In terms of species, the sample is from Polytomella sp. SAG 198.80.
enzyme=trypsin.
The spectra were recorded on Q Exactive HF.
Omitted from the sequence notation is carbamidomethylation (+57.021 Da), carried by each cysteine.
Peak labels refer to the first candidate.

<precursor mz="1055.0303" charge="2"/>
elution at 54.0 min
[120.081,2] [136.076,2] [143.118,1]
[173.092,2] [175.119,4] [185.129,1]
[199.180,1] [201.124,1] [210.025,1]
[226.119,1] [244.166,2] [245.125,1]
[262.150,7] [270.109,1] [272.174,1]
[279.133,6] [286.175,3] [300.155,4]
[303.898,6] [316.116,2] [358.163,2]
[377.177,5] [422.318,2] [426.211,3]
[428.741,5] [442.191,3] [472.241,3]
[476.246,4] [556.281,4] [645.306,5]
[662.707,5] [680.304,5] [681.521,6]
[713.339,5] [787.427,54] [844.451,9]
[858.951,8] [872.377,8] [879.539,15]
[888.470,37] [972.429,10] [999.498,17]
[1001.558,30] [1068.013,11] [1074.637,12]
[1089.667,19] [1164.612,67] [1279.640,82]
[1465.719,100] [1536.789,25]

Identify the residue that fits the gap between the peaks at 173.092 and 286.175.
gap=113.083; residue=leucine or isoleucine (L/I); residue mass=113.084

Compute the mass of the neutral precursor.
The value is 2108.046 Da, the product of (m/z − 1.00728) and 2.

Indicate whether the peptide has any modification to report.
None.

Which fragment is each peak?
175.119 y1, 377.177 y3, 476.246 y4, 787.427 y7, 888.470 y8, 1001.558 y9, 1164.612 y10, 1279.640 y11, 1465.719 y12, 1536.789 y13, 173.092 b2, 286.175 b3, 472.241 b5, 185.129 internal AL, 300.155 internal LAD, 136.076 imm(Y)

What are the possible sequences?
#1 TALADTAWDYLTPTLVSDR, probability 0.98

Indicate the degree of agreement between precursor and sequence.
That is an error of +1.6 ppm, since the calculated m/z is 1055.0286.

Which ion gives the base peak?
It is y12 at m/z 1465.719: the last 12 residues (WDYLTPTLVSDR), charge 1+.